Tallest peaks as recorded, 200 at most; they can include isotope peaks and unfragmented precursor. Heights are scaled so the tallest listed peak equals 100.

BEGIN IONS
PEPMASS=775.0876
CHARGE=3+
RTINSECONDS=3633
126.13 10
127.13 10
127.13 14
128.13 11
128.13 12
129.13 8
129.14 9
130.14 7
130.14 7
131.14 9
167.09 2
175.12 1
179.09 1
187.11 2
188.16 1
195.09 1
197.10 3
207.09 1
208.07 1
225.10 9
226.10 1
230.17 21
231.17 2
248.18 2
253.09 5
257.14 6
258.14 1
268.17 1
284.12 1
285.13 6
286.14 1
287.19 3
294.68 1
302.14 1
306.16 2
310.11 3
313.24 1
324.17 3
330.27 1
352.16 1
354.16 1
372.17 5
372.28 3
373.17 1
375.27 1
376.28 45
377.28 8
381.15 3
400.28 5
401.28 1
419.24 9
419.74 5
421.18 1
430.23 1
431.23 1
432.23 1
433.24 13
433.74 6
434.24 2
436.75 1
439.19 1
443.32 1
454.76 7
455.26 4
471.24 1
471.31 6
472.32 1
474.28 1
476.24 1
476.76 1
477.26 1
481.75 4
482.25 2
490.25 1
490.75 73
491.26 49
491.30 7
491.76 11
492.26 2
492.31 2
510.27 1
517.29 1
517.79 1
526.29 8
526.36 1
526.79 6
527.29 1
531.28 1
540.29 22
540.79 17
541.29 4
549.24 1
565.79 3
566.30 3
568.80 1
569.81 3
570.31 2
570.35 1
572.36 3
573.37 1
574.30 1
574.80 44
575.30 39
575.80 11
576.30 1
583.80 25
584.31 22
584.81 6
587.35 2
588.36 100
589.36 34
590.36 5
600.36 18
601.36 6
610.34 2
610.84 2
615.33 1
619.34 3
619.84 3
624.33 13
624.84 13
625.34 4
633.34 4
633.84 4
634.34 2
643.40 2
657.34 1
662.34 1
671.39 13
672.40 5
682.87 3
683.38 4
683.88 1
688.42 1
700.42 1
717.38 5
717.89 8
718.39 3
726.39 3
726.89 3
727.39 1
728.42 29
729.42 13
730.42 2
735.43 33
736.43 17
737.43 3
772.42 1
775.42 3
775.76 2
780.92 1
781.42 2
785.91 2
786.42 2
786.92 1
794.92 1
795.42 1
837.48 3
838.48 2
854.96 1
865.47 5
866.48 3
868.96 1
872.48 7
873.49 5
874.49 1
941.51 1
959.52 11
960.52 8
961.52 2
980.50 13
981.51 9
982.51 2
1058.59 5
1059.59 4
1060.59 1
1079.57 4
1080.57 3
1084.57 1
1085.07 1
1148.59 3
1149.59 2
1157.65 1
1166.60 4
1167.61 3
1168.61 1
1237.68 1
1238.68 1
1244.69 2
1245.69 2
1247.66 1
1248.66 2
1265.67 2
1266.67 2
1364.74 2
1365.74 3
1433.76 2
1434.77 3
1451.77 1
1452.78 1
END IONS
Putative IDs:
* [+229.1629]-GLAEAGHDVSVVSHFPDK[+229.1629] - very high, 99%
PTMs: a TMT 6/10/11-plex tag on the N-terminus and a TMT 6/10/11-plex tag on K18; Molecular formula: C98[13C]8H165N25[15N]2O31; Calculated mass: 2322.2374 Da; Share of listed intensity explained: 91%; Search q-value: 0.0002; Neutral mass: 2322.241 Da
Assigned peaks: reporter = 126.13, reporter = 127.13, reporter = 127.13, reporter = 128.13, reporter = 128.13, reporter = 129.13, reporter = 129.14, reporter = 130.14, reporter = 130.14, reporter = 131.14, internal-GH-28 = 167.09, internal-VS = 187.11, internal-GH = 195.09, internal-SH-28 = 197.10, internal-SH-18 = 207.09, internal-SH = 225.10, internal-SH isotope = 226.10, intact tag = 230.17, intact tag isotope = 231.17, internal-HD = 253.09, internal-HF-28 = 257.14, internal-HF-28 isotope = 258.14, internal-DVS-18 = 284.12, internal-HF = 285.13, internal-HF isotope = 286.14, b1 = 287.19, y3^2 = 294.68, internal-DVS = 302.14, internal-VSH-18 = 306.16, internal-GHD = 310.11, internal-VSH = 324.17, internal-HDV = 352.16, internal-SHF-18 = 354.16, internal-SHF = 372.17, a2 = 372.28, internal-SHF isotope = 373.17, y1 = 376.28, y1 isotope = 377.28, internal-AGHD = 381.15, b2 = 400.28, b2 isotope = 401.28, b7^2 = 433.24, b7^2 isotope = 433.74, b7^2 2nd isotope = 434.24, y5^2 = 436.75, internal-HDVS = 439.19, a3 = 443.32, internal-VSHF = 471.24, b3 = 471.31, b3 isotope = 472.32, y2-17 = 474.28, b8-18^2 = 481.75, b8-18^2 isotope = 482.25, b8^2 = 490.75, b8^2 isotope = 491.26, y2 = 491.30, b8^2 2nd isotope = 491.76, b8^2 3rd isotope = 492.26, y2 isotope = 492.31, b9-18^2 = 531.28, b9^2 = 540.29, b9^2 isotope = 540.79, b9^2 2nd isotope = 541.29, y3-18 = 570.35, a4 = 572.36, a4 isotope = 573.37, b10-18^2 = 574.80, b10-18^2 isotope = 575.30, b10-18^2 2nd isotope = 575.80, b10-18^2 3rd isotope = 576.30, b10^2 = 583.80, b10^2 isotope = 584.31, b10^2 2nd isotope = 584.81, y3 = 588.36, y3 isotope = 589.36, y3 2nd isotope = 590.36, b4 = 600.36, b4 isotope = 601.36, b11-18^2 = 624.33, b11-18^2 isotope = 624.84, b11-18^2 2nd isotope = 625.34, b11^2 = 633.34, b11^2 isotope = 633.84, b11^2 2nd isotope = 634.34, a5 = 643.40, b5 = 671.39, b5 isotope = 672.40, b12^2 = 682.87, b12^2 isotope = 683.38, b12^2 2nd isotope = 683.88, a6 = 700.42, b13-18^2 = 717.38, b13-18^2 isotope = 717.89, b13-18^2 2nd isotope = 718.39, b13^2 = 726.39, b13^2 isotope = 726.89, b13^2 2nd isotope = 727.39, b6 = 728.42, b6 isotope = 729.42, b6 2nd isotope = 730.42, y4 = 735.43, y4 isotope = 736.43, y4 2nd isotope = 737.43, b14-18^2 = 785.91, b14-18^2 isotope = 786.42, b14-18^2 2nd isotope = 786.92, b14^2 = 794.92, b14^2 isotope = 795.42, a7 = 837.48, a7 isotope = 838.48, b7 = 865.47, b7 isotope = 866.48, y5 = 872.48, y5 isotope = 873.49, y5 2nd isotope = 874.49, y6-18 = 941.51, y6 = 959.52, y6 isotope = 960.52, y6 2nd isotope = 961.52, b8 = 980.50, b8 isotope = 981.51, b8 2nd isotope = 982.51, y7 = 1058.59, y7 isotope = 1059.59, y7 2nd isotope = 1060.59, b9 = 1079.57, b9 isotope = 1080.57, b10-18 = 1148.59, b10-18 isotope = 1149.59, y8 = 1157.65, b10 = 1166.60, b10 isotope = 1167.61, b10 2nd isotope = 1168.61, a11 = 1237.68, a11 isotope = 1238.68, y9 = 1244.69, y9 isotope = 1245.69, b11-18 = 1247.66, b11-18 isotope = 1248.66, b11 = 1265.67, b11 isotope = 1266.67, b12 = 1364.74, b12 isotope = 1365.74, b13-18 = 1433.76, b13-18 isotope = 1434.77, b13 = 1451.77, b13 isotope = 1452.78

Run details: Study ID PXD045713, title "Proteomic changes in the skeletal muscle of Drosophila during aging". Source species: Drosophila melanogaster. Digested with trypsin. How were the spectra acquired? On Orbitrap Fusion, using HCD.